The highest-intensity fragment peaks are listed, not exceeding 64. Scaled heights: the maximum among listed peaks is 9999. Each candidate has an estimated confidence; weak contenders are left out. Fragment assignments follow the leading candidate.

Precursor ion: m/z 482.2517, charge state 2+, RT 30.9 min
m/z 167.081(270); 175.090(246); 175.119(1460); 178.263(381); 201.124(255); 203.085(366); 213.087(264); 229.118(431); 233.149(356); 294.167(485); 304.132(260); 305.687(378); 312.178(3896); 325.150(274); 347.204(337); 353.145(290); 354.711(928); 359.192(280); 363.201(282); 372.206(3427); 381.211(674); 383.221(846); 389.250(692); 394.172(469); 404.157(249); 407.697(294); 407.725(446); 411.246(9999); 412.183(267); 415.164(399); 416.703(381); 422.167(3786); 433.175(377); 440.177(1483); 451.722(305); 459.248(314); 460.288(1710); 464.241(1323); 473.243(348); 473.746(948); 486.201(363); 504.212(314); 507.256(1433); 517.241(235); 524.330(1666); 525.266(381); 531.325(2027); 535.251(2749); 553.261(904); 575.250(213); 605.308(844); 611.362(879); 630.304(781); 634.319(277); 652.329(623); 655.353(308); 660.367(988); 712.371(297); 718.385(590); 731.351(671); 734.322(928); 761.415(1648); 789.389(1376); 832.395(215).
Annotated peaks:
233.149 → y2
389.250 → y3
460.288 → y4
531.325 → y5
660.367 → y6
761.415 → y7
381.211 → y7++
203.085 → b2
304.132 → b3
433.175 → b4
504.212 → b5
575.250 → b6
731.351 → b7
832.395 → b8
416.703 → b8++
372.206 → y7-H2O++
407.725 → y8-H2O++
415.164 → b4-H2O
486.201 → b5-H2O
407.697 → b8-H2O++
175.090 → a2
473.243 → p-H2O++
Candidate peptides:
* MATEAARTL, probability 99%
Chemical formula: C39H70N12O14S
Monoisotopic mass: 962.4855 Da
Error: +3.5 ppm
Explained intensity: 27%
Bonds covered: 7 of 8
From protein: Laminin subunit gamma-3 (LAMC3, Q9Y6N6)
Position in protein: 1285-1293
Protein's organism: Homo sapiens

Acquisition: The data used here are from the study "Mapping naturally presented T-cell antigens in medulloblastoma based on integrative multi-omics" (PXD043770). The sample was obtained from Homo sapiens. Conditions of this sample: material: brain tumor tissue; clinical group: medulloblastoma; extract: HLA class I immunoprecipitation (W6/32). No protease step here; the peptides were measured undigested. Instrument: Orbitrap Fusion Lumos; fragmentation: CID.